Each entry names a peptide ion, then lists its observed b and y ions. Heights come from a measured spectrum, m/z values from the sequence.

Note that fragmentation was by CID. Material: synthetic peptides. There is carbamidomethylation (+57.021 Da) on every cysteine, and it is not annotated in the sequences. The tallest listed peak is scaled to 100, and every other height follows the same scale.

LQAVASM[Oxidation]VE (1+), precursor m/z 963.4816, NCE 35
313.187, Intensität 2 <b3+>
394.164, Intensität 2 <y3+>
412.255, Intensität 2 <b4+>
481.196, Intensität 10 <y4+>
483.293, Intensität 8 <b5+>
552.233, Intensität 22 <y5+>
570.325, Intensität 6 <b6+>
651.302, Intensität 18 <y6+>
717.360, Intensität 39 <b7+>
722.339, Intensität 20 <y7+>
816.428, Intensität 100 <b8+>

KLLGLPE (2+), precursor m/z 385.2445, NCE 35
148.060, Intensität 2 <y1+>
242.186, Intensität 5 <b2+>
245.113, Intensität 97 <y2+>
311.718, Intensität 6 <b6++>
355.270, Intensität 15 <b3+>
358.197, Intensität 2 <y3+>
412.292, Intensität 2 <b4+>
415.219, Intensität 8 <y4+>
525.376, Intensität 100 <b5+>
528.303, Intensität 7 <y5+>
622.429, Intensität 4 <b6+>

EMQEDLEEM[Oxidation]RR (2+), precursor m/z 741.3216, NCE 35
389.149, Intensität 5 <b3+>
425.216, Intensität 95 <y6++>
478.255, Intensität 23 <y3+>
482.729, Intensität 18 <y7++>
547.251, Intensität 9 <y8++>
607.298, Intensität 23 <y4+>
611.280, Intensität 9 <y9++>
633.218, Intensität 27 <b5+>
654.266, Intensität 5 <b10++>
676.800, Intensität 100 <y10++>
849.425, Intensität 59 <y6+>
875.345, Intensität 9 <b7+>
964.452, Intensität 5 <y7+>
1004.388, Intensität 9 <b8+>
1307.524, Intensität 18 <b10+>

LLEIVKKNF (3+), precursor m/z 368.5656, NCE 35
166.086, Intensität 2 <y1+>
204.616, Intensität 4 <y3++>
227.175, Intensität 7 <b2+>
318.197, Intensität 2 <y5++>
374.739, Intensität 3 <y6++>
439.261, Intensität 52 <y7++>
469.302, Intensität 2 <b4+>
495.803, Intensität 100 <y8++>
536.319, Intensität 2 <y4+>

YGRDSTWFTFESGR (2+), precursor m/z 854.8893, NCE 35
319.172, Intensität 47 <y3+>
377.193, Intensität 17 <b3+>
433.693, Intensität 1 <b7++>
448.215, Intensität 11 <y4+>
492.220, Intensität 61 <b4+>
507.227, Intensität 2 <b8++>
557.751, Intensität 2 <b9++>
565.767, Intensität 2 <y9++>
579.252, Intensität 8 <b5+>
595.283, Intensität 27 <y5+>
609.283, Intensität 2 <y10++>
631.285, Intensität 2 <b10++>
666.796, Intensität 2 <y11++>
680.300, Intensität 10 <b6+>
695.807, Intensität 4 <b11++>
696.331, Intensität 48 <y6+>
739.323, Intensität 3 <b12++>
744.847, Intensität 15 <y12++>
767.833, Intensität 2 <b13++>
773.358, Intensität 10 <y13++>
843.400, Intensität 64 <y7+>
866.379, Intensität 12 <b7+>
1013.448, Intensität 40 <b8+>
1029.479, Intensität 52 <y8+>
1114.495, Intensität 21 <b9+>
1130.526, Intensität 31 <y9+>
1217.559, Intensität 100 <y10+>
1261.564, Intensität 20 <b10+>
1332.585, Intensität 46 <y11+>
1390.606, Intensität 78 <b11+>
1477.638, Intensität 4 <b12+>
1534.660, Intensität 16 <b13+>

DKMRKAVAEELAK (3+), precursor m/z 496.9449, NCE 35
147.113, Intensität 7 <y1+>
218.150, Intensität 5 <y2+>
244.129, Intensität 40 <b2+>
330.682, Intensität 9 <y6++>
331.234, Intensität 12 <y3+>
365.705, Intensität 9 <b6++>
375.170, Intensität 2 <b3+>
415.735, Intensität 30 <y8++>
450.758, Intensität 12 <b8++>
460.277, Intensität 12 <y4+>
479.782, Intensität 56 <y9++>
515.279, Intensität 9 <b9++>
531.271, Intensität 5 <b4+>
557.833, Intensität 9 <y10++>
579.800, Intensität 19 <b10++>
589.319, Intensität 23 <y5+>
623.353, Intensität 100 <y11++>
636.342, Intensität 60 <b11++>
659.366, Intensität 9 <b5+>
660.356, Intensität 42 <y6+>
671.861, Intensität 44 <b12++>
687.400, Intensität 2 <y12++>
730.403, Intensität 14 <b6+>
759.425, Intensität 14 <y7+>
829.471, Intensität 7 <b7+>
830.462, Intensität 7 <y8+>
900.508, Intensität 2 <b8+>

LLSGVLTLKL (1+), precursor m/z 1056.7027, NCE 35
371.229, Intensität 3 <b4+>
373.281, Intensität 5 <y3+>
470.297, Intensität 37 <b5+>
474.329, Intensität 26 <y4+>
583.381, Intensität 55 <b6+>
587.413, Intensität 34 <y5+>
684.429, Intensität 97 <b7+>
686.481, Intensität 5 <y6+>
743.503, Intensität 21 <y7+>
797.513, Intensität 100 <b8+>
830.535, Intensität 45 <y8+>
925.608, Intensität 58 <b9+>
943.619, Intensität 34 <y9+>

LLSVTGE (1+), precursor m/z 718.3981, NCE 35
205.082, Intensität 3 <y2+>
227.175, Intensität 18 <b2+>
306.130, Intensität 58 <y3+>
314.207, Intensität 18 <b3+>
405.198, Intensität 40 <y4+>
413.276, Intensität 32 <b4+>
492.230, Intensität 100 <y5+>
514.324, Intensität 83 <b5+>
571.345, Intensität 45 <b6+>
605.314, Intensität 13 <y6+>

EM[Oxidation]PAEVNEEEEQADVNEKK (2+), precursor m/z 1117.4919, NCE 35
518.293, Intensität 8 <y4+>
617.362, Intensität 18 <y5+>
673.286, Intensität 1 <b6+>
732.389, Intensität 9 <y6+>
781.352, Intensität 1 <y13++>
803.426, Intensität 8 <y7+>
830.887, Intensität 8 <y14++>
895.408, Intensität 4 <y15++>
916.372, Intensität 1 <b8+>
931.484, Intensität 9 <y8+>
979.453, Intensität 100 <y17++>
1044.439, Intensität 1 <b18++>
1045.414, Intensität 1 <b9+>
1052.971, Intensität 21 <y18++>
1060.527, Intensität 9 <y9+>
1174.457, Intensität 3 <b10+>
1189.570, Intensität 11 <y10+>
1303.500, Intensität 3 <b11+>
1318.612, Intensität 11 <y11+>
1431.558, Intensität 3 <b12+>
1447.655, Intensität 7 <y12+>
1502.595, Intensität 1 <b13+>
1561.698, Intensität 22 <y13+>
1617.622, Intensität 5 <b14+>
1660.766, Intensität 11 <y14+>
1716.691, Intensität 1 <b15+>
1789.809, Intensität 3 <y15+>
1957.899, Intensität 4 <y17+>
1959.776, Intensität 3 <b17+>

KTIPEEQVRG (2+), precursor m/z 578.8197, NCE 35
230.150, Intensität 2 <b2+>
343.234, Intensität 10 <b3+>
407.706, Intensität 14 <y7++>
459.267, Intensität 5 <y4+>
463.253, Intensität 2 <b8++>
464.248, Intensität 11 <y8++>
514.772, Intensität 2 <y9++>
541.304, Intensität 3 <b9++>
569.329, Intensität 35 <b5+>
588.310, Intensität 5 <y5+>
698.372, Intensität 2 <b6+>
717.353, Intensität 3 <y6+>
814.405, Intensität 100 <y7+>
927.489, Intensität 17 <y8+>
1028.537, Intensität 26 <y9+>

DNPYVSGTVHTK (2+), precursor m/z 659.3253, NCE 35
230.077, Intensität 6 <b2+>
248.160, Intensität 5 <y2+>
327.130, Intensität 3 <b3+>
365.198, Intensität 1 <y7++>
385.219, Intensität 5 <y3+>
414.732, Intensität 1 <y8++>
484.288, Intensität 7 <y4+>
490.193, Intensität 19 <b4+>
496.264, Intensität 2 <y9++>
535.749, Intensität 29 <b10++>
544.790, Intensität 100 <y10++>
585.336, Intensität 7 <y5+>
586.273, Intensität 5 <b11++>
589.262, Intensität 20 <b5+>
601.812, Intensität 22 <y11++>
642.357, Intensität 54 <y6+>
676.294, Intensität 4 <b6+>
729.389, Intensität 70 <y7+>
733.315, Intensität 2 <b7+>
828.457, Intensität 28 <y8+>
834.363, Intensität 2 <b8+>
933.431, Intensität 2 <b9+>
991.521, Intensität 7 <y9+>
1070.490, Intensität 8 <b10+>
1088.573, Intensität 14 <y10+>
1171.538, Intensität 3 <b11+>